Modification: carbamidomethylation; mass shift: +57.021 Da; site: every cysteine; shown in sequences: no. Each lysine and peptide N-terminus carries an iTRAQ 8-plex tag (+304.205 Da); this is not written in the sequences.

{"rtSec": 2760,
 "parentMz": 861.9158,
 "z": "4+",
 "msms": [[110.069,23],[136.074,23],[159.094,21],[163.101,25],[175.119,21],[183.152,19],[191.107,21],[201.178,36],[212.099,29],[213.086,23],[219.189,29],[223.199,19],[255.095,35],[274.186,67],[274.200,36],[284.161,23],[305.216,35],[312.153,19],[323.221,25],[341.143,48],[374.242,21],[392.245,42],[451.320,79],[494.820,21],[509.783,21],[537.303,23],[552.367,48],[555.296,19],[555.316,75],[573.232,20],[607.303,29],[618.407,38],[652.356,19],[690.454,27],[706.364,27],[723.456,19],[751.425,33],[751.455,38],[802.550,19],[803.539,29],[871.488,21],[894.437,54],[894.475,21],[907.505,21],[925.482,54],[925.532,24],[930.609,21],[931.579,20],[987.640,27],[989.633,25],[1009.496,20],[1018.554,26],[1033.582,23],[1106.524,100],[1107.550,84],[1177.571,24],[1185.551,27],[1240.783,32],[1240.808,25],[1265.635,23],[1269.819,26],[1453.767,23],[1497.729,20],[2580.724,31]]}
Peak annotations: 175.119 = y1+ | 274.186 = y2+ | 706.364 = y6+ | 894.437 = y8+ | 1106.524 = y10+ | 1177.571 = y11+ | 392.245 = b1+ | 555.316 = b2+ | 652.356 = b3+ | 751.425 = b4+ | 925.482 = b6+ | 1265.635 = b9+ | 537.303 = b2-H2O+ | 1497.729 = b11-H2O+ | 284.161 = PVS internal | 341.143 = PNE internal | 136.074 = Y immonium
First choice: SYPVSSPNEYSLFFANCAPDTSVSMDVR (prob. 0.90)
Modified residues: only the fixed ones
Elemental formula: C144[13C]7H226N37[15N]O50S2
Calculated monoisotopic mass: 3443.5957 Da
Precursor mass error: +11.1 ppm
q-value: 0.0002
Order taken from the database: P7-E9, Y10-C17, P19-D20, T21-S22, V23-D26

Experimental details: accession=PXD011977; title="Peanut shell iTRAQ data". This one is from Arachis hypogaea. Sample conditions: run type: fraction series; material: shell; extract: high-pH reversed-phase peptide fraction; itraq channels: mixed treatment conditions. Peptides were produced with trypsin as the protease. These spectra were measured on TripleTOF 5600.